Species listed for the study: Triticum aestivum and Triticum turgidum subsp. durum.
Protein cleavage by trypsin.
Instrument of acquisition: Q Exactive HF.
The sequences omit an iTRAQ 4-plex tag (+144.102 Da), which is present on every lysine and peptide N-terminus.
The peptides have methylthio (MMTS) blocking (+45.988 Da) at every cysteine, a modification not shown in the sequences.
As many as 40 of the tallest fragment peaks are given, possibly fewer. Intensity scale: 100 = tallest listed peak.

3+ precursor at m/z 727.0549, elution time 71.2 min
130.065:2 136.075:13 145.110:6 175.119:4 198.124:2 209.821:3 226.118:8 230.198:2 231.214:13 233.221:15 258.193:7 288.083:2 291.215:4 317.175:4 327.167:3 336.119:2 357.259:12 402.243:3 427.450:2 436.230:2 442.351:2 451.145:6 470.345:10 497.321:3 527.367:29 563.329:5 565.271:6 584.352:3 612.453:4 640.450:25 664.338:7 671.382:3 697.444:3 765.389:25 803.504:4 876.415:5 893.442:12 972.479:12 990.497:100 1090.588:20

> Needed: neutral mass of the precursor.
Take the m/z, subtract 1.00728, multiply what remains by 3, and you get 2178.143 Da.

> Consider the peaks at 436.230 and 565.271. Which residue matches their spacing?
The two peaks differ by 129.041; this matches glutamate (E), residue mass 129.043.

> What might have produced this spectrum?
IVIGLYGDDVPQTVENFR [almost certain]

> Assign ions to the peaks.
175.119  y1
436.230  y3
565.271  y4
664.338  y5
765.389  y6
893.442  y7
990.497  y8
258.193  b1
357.259  b2
470.345  b3
527.367  b4
640.450  b5
803.504  b6
1090.588  b9
876.415  y7-17
972.479  y8-18
230.198  a1
442.351  a3
612.453  a5
198.124  int. PQ-28
226.118  int. PQ
288.083  int. GDD
327.167  int. PQT
336.119  int. YGD
451.145  int. YGDD
136.075  Y immonium
145.110  whole tag